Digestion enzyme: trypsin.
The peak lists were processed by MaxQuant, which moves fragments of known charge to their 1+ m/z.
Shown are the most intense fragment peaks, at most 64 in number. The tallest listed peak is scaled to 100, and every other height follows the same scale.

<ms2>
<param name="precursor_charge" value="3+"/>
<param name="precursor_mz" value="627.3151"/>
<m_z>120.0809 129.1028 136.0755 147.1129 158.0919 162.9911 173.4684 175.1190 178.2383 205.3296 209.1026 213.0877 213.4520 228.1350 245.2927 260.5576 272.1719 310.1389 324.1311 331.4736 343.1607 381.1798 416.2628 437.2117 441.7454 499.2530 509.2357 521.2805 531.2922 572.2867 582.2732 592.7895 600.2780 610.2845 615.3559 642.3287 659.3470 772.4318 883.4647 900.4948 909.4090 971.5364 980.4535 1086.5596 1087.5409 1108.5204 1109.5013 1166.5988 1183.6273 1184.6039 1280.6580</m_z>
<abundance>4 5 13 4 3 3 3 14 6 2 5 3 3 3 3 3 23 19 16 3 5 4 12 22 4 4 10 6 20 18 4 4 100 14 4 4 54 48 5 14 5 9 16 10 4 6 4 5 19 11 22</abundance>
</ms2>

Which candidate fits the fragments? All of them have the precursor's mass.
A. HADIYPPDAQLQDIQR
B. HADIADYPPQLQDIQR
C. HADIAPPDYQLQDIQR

(A)
b and y ions matched: 17 for A, 11 for B and 11 for C.

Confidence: secure
Peaks accounted for: [(600.2780, "b5"), (659.3470, "y5"), (772.4318, "y6"), (437.2117, "b4"), (1280.6580, "y11"), (531.2922, "y4"), (310.1389, "int(PPD)"), (1183.6273, "y10"), (572.2867, "a5"), (980.4535, "b9"), (324.1311, "b3"), (900.4948, "y7"), (175.1190, "y1"), (136.0755, "Imm-Y"), (416.2628, "y3"), (509.2357, "int(PPDAQ)"), (1086.5596, "y9"), (971.5364, "y8"), (1108.5204, "b10"), (883.4647, "y7-NH3"), (909.4090, "b8"), (1166.5988, "y10-NH3"), (209.1026, "b2"), (642.3287, "y5-NH3"), (441.7454, "y7-H2O²⁺"), (582.2732, "b5-H2O"), (381.1798, "int(PPDA)"), (213.0877, "int(PD)"), (158.0919, "y1-NH3")]